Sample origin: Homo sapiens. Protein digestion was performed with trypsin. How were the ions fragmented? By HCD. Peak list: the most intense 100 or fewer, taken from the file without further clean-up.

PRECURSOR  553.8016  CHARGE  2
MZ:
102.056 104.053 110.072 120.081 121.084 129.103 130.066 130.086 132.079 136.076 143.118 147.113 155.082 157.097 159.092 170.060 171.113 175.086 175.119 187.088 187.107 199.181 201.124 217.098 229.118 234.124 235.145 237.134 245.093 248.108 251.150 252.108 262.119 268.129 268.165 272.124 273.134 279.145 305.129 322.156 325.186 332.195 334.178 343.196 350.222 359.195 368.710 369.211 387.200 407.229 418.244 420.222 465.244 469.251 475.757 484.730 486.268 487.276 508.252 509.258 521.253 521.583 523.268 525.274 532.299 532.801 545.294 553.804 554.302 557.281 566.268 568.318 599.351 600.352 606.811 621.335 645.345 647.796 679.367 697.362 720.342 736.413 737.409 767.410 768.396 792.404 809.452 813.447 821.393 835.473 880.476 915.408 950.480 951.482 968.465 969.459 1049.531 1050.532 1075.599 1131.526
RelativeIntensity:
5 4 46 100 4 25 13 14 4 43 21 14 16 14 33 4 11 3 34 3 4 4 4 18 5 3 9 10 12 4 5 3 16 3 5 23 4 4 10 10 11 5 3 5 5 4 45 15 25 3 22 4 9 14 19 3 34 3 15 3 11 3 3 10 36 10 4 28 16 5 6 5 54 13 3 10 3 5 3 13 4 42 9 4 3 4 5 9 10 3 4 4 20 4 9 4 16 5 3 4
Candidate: (carb)-IDVHLVPDR, 99%
Modifications: carbamylation on the N-terminus | Molecular formula: C48H79N15O15 | Explained intensity: 42% | Protein match: Complement factor H (CFH, P08603) | Protein positions: 574-582 | Taxon: Homo sapiens | Order taken from the database: P7-D8
Assigned peaks: y1 (175.12); y3 (387.20); y4 (486.27); y5 (599.35); y6 (736.41); y6²⁺ (368.71); y7 (835.47); y7²⁺ (418.24); y8²⁺ (475.76); b1 (157.10); b2 (272.12); b4 (508.25); b5 (621.34); a1 (129.10); a3 (343.20); precursor-NH3²⁺ (545.29); precursor²⁺ (553.80); VHL internal (350.22); DVHL internal (465.24); imm. H (110.07); y6²⁺ iso1 (369.21); y4 iso1 (487.28); b4 iso1 (509.26); precursor²⁺ iso1 (554.30); y5 iso1 (600.35)